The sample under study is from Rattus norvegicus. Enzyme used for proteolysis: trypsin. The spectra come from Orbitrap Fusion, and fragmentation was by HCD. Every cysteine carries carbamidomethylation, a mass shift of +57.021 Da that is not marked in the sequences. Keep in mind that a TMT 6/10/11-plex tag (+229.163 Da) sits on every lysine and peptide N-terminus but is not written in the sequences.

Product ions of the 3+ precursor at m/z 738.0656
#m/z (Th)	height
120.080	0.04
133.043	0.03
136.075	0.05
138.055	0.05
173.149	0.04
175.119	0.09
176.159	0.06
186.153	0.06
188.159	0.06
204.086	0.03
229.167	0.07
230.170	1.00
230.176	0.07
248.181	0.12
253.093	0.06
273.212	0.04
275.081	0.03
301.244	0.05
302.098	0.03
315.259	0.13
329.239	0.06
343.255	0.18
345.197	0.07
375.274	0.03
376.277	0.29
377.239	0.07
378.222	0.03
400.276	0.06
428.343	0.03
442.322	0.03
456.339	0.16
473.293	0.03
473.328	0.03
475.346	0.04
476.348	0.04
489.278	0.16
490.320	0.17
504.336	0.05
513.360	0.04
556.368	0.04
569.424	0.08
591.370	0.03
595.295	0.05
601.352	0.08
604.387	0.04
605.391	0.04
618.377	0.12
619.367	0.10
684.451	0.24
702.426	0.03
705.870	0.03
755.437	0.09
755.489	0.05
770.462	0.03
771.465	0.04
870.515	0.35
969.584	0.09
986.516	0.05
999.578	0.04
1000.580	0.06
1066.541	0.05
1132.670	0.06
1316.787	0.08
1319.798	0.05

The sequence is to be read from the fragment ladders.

The precursor, m/z 738.0656 with charge state 3+, has neutral mass 2211.175 Da.

From the C-terminus, the y series, with water plus one proton (19.018) as its origin:
y1 376.277: +357.259 = K(+229.16)
y2 490.320: +114.043 = N
y3 618.377: +128.057 = Q
y4 755.437: +137.060 = H
Last y ion to MH+: 1456.75 = a gap (residues unknown)

b series, read from the N-terminus, starting from a proton (1.007):
b1 343.255: +342.248 = L/I with the terminal +229.16
b2 456.339: +113.084 = L/I
b3 569.424: +113.085 = L/I
b4 684.451: +115.027 = D
b5 755.489: +71.038 = A
b6 870.515: +115.026 = D
b7 969.584: +99.069 = V

Given the precursor mass, the b ion at 969.584 and the y ion at 755.437 break bonds that are 488.17 apart: a gap (residues unknown)

The steps fix LLLDADV[gap 488.17]HQNK, where a mass stands for residues that they leave open. Leu and Ile weigh the same, so both are written L.

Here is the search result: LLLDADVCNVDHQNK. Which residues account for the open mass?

488.17 Da is C(+57.02)NVD, whose residues add up to 488.169.
The whole peptide comes to 2211.172 Da, against 2211.175 measured.

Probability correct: 99%
Peak labels: 230.170: whole tag | 870.515: b6 | 376.277: y1 | 684.451: b4 | 343.255: b1 | 490.320: y2 | 456.339: b2 | 315.259: a1 | 618.377: y3 | 755.437: y4 | 969.584: b7 | 601.352: y3-NH3 | 569.424: b3 | 755.489: b5 | 1066.541: y7-NH3 | 302.098: internal-DAD | 428.343: a2 | 378.222: y4++ | 473.293: y2-NH3 | 133.043: imm. C(cam)